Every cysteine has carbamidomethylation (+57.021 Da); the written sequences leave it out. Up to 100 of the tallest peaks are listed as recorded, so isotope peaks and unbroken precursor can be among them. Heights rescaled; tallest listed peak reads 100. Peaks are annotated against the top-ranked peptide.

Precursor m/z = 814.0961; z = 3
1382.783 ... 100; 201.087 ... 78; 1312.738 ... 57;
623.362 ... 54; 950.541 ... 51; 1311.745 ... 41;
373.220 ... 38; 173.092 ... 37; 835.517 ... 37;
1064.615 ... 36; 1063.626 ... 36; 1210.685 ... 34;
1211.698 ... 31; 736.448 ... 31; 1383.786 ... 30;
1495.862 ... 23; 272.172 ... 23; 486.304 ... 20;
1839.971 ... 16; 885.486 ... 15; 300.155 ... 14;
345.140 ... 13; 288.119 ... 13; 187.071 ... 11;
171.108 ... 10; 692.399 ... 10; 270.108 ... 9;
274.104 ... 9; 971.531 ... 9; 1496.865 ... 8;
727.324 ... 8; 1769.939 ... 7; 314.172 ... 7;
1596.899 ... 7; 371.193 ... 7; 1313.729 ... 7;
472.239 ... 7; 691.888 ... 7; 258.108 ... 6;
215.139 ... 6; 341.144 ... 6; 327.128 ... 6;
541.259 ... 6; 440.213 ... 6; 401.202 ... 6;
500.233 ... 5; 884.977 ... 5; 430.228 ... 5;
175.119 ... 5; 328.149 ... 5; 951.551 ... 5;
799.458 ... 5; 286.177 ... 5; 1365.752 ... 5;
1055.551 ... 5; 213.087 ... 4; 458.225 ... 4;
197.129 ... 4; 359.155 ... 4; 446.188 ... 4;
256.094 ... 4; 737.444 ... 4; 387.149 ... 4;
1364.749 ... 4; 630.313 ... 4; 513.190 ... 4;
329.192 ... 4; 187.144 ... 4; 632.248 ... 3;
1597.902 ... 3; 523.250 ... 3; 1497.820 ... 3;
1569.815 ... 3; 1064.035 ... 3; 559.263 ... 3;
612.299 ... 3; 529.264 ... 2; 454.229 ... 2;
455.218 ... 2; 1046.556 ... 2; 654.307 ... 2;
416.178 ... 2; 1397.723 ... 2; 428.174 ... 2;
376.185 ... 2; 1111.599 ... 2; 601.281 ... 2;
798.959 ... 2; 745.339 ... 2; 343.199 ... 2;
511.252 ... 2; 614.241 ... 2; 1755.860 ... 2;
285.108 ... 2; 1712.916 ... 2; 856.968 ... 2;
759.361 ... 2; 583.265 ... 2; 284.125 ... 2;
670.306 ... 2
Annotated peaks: [(175.119, "y1 +R"), (272.172, "y2 +P"), (373.220, "y3 +T"), (486.304, "y4 +L"), (623.362, "y5 +H"), (736.448, "y6 +L"), (835.517, "y7 +V"), (950.541, "y8 +D"), (1063.626, "y9 +L"), (1210.685, "y10 +F"), (1311.745, "y11 +T"), (1382.783, "y12 +A"), (691.888, "y12^2"), (1495.862, "y13 +I"), (1596.899, "y14 +T"), (798.959, "y14^2"), (884.977, "y16^2 +GD"), (1839.971, "y17 +A"), (201.087, "b2 +AE"), (314.172, "b3 +I"), (371.193, "b4 +G"), (500.233, "b5 +E"), (601.281, "b6 +T"), (1364.749, "y12-18"), (1365.752, "y12-17"), (1055.551, "y20-17^2"), (1111.599, "y21-18^2"), (583.265, "b6-18"), (654.307, "b7-18"), (173.092, "a2"), (286.177, "a3"), (343.199, "a4"), (472.239, "a5"), (187.071, "internal GE"), (187.144, "internal TI-28"), (197.129, "internal TI-18"), (215.139, "internal TI"), (256.094, "internal GDT-18"), (270.108, "internal GET-18"), (274.104, "internal GDT"), (288.119, "internal GET"), (300.155, "internal EIG"), (345.140, "internal TAGD"), (359.155, "internal GETA"), (376.185, "internal FLD"), (401.202, "internal IGET"), (951.551, "y8 iso1"), (1211.698, "y10 iso1"), (1312.738, "y11 iso1"), (1383.786, "y12 iso1"), (1496.865, "y13 iso1"), (1597.902, "y14 iso1")]
What it could be: {"AEIGETAGDTIATFLDVLHLTPR": "firm"}
Modified residues: none
Chemical formula: C108H174N28O36
Theoretical neutral mass: 2439.2646 Da
Matched intensity: 80%
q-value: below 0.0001
Protein match: FACT complex subunit POB3 (SMACR_02295, A0A8S8ZKF7)
Measured neutral mass: 2439.266 Da
Residues whose order the peaks leave open: A1-E2, G8-D9

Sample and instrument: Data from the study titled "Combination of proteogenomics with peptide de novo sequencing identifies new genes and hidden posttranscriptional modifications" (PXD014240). Organism: Sordaria macrospora. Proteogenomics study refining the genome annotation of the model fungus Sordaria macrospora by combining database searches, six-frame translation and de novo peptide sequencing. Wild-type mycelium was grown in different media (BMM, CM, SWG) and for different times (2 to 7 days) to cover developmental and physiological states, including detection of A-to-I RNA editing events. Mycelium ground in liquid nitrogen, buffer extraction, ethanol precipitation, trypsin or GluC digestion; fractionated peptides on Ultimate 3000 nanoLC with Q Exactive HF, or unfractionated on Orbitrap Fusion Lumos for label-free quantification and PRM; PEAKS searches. Proteins were digested with trypsin.